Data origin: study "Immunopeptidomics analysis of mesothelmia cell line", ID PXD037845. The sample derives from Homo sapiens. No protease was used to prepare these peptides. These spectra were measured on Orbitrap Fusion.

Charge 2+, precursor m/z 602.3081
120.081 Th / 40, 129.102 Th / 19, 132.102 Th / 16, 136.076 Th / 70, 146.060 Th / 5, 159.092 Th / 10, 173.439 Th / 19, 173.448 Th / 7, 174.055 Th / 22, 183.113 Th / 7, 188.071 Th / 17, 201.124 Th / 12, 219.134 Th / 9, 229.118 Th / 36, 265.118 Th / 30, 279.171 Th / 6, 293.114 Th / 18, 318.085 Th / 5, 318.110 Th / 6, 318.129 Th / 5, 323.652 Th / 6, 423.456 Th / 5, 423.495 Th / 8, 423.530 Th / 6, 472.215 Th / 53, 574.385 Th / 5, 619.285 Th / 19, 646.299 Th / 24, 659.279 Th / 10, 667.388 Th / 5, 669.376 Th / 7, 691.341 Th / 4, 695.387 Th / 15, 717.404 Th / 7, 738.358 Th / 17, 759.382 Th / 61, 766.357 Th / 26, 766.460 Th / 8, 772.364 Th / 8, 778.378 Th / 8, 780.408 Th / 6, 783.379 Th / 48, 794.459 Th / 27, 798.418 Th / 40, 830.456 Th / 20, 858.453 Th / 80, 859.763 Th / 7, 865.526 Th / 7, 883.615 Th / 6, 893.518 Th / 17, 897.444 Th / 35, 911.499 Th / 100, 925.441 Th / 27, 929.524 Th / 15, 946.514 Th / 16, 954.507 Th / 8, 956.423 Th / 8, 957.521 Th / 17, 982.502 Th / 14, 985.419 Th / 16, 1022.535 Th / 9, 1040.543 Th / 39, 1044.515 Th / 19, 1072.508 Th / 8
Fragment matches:
| m/z | ion |
|---|---|
| 132.102 | y1 |
| 279.171 | y2 |
| 669.376 | y5 |
| 798.418 | y6 |
| 911.499 | y7 |
| 1040.543 | y8 |
| 293.114 | b2 |
| 691.341 | b5 |
| 778.378 | b6 |
| 925.441 | b7 |
| 1072.508 | b8 |
| 780.408 | y6-18 |
| 1022.535 | y8-18 |
| 265.118 | a2 |
| 897.444 | a7 |
| 1044.515 | a8 |
| 120.081 | immonium F |
| 136.076 | immonium Y |
Hits:
- YEIERSFFL (0.99)
Modified residues: none; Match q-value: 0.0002; Precursor neutral mass: 1202.602 Da